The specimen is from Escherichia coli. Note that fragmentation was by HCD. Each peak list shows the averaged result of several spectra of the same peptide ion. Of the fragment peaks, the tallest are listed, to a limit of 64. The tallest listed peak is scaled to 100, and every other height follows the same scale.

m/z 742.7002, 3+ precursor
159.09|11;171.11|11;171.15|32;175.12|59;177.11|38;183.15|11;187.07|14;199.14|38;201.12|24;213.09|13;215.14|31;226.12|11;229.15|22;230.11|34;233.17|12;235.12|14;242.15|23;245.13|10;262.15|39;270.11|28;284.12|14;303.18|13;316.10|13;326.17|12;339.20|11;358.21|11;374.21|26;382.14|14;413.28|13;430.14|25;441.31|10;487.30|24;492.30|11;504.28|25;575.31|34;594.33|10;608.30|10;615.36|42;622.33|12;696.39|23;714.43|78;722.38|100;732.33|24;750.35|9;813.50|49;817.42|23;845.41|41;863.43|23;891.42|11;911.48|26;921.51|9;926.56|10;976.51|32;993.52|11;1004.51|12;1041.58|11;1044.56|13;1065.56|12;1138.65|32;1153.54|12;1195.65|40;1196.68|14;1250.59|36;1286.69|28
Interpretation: EDHPLASLLPCDNVFAIESR, probability 99%
Matched intensity: 33% | Backbone bonds with an ion: 9 of 19 | Species: Escherichia coli | Stretches of unproven order: E1-H3, P4-S7, P10-V14, I17-E18
Peak annotations:
159.09|11 [none];171.11|11 [none];171.15|32 [none];175.12|59 [y1];177.11|38 [none];183.15|11 [none];187.07|14 [none];199.14|38 [none];201.12|24 [none];213.09|13 [none];215.14|31 [none];226.12|11 [none];229.15|22 [none];230.11|34 [none];233.17|12 [none];235.12|14 [none];242.15|23 [none];245.13|10 [y2-NH3];262.15|39 [y2];270.11|28 [none];284.12|14 [none];303.18|13 [none];316.10|13 [int. PCD];326.17|12 [none];339.20|11 [none];358.21|11 [none];374.21|26 [none];382.14|14 [b3];413.28|13 [none];430.14|25 [int. PCDN];441.31|10 [none];487.30|24 [none];492.30|11 [none];504.28|25 [y4];575.31|34 [y5];594.33|10 [none];608.30|10 [none];615.36|42 [none];622.33|12 [none];696.39|23 [none];714.43|78 [none];722.38|100 [y6];732.33|24 [b7-H2O];750.35|9 [b7];813.50|49 [none];817.42|23 [none];845.41|41 [b8-H2O];863.43|23 [b8];891.42|11 [none];911.48|26 [none];921.51|9 [none];926.56|10 [none];976.51|32 [b9];993.52|11 [none];1004.51|12 [none];1041.58|11 [none];1044.56|13 [none];1065.56|12 [none];1138.65|32 [none];1153.54|12 [none];1195.65|40 [none];1196.68|14 [none];1250.59|36 [y11];1286.69|28 [none]